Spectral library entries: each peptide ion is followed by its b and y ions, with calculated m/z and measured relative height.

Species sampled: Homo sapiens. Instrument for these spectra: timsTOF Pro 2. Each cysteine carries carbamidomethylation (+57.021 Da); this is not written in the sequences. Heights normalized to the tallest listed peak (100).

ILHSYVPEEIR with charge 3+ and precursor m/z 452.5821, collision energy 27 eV
> 322.174 100.00 y5^2
> 643.341 93.46 y5
> 417.246 88.04 y3
> 546.288 66.31 y4
> 614.330 52.20 b5
> 742.409 47.83 y6
> 713.398 43.48 b6
> 288.203 35.86 y2
> 451.266 32.62 b4
> 364.234 25.00 b3
> 591.314 14.14 b10^2

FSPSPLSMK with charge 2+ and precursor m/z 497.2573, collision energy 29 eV
> 575.322 100.00 y5
> 759.407 84.52 y7
> 365.185 39.43 y3
> 419.193 39.43 b4
> 662.354 37.33 y6
> 478.269 34.50 y4
> 846.439 32.40 y8
> 278.153 18.31 y2
> 516.245 17.60 b5
> 629.329 9.16 b6

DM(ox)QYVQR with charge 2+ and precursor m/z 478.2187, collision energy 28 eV
> 565.309 100.00 y4
> 693.368 61.72 y5
> 303.178 54.30 y2
> 402.246 53.08 y3
> 554.192 12.35 b4